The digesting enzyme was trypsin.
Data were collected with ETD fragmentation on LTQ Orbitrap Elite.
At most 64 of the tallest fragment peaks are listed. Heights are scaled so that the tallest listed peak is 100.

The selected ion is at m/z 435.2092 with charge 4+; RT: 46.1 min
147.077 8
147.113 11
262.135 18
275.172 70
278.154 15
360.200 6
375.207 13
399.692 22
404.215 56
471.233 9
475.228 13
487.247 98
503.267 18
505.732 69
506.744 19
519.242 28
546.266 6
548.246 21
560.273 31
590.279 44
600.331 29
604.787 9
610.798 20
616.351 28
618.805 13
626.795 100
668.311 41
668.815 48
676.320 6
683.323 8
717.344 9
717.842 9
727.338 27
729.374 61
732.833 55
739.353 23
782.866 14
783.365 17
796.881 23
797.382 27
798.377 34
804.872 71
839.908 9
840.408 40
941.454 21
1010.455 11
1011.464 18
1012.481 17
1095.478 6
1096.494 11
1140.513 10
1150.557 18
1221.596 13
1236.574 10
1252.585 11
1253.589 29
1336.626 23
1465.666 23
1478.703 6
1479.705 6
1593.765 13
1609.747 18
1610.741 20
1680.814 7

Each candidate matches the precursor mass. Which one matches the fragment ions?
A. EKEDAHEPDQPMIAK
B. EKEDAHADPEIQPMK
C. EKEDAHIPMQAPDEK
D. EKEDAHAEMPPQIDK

B. In terms of matched c and z ions, the counts are 13 for A, 24 for B, 15 for C and 19 for D.

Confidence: 0.99
Interpreted peaks: {"y1": 147.113, "y2": 278.154, "y3": 375.207, "y4": 503.267, "y5": 616.351, "z2": 262.135, "z4": 487.247, "z5": 600.331, "z6": 729.374, "z8": 941.454, "z8^2+": 471.233, "z11^2+": 610.798, "z12^2+": 668.311, "z13^2+": 732.833, "z14^2+": 796.881, "c1": 147.077, "c2": 275.172, "c3": 404.215, "c4": 519.242, "c5": 590.279, "c6": 727.338, "c7": 798.377, "c7^2+": 399.692, "c9": 1010.455, "c9^2+": 505.732, "c11": 1252.585, "c11^2+": 626.795, "c13^2+": 739.353, "c14^2+": 804.872, "z10+1": 1150.557, "z11+1": 1221.596, "z12+1": 1336.626, "z13+1": 1465.666, "z14+1": 1593.765, "z12^2+ iso1": 668.815, "z14^2+ iso1": 797.382}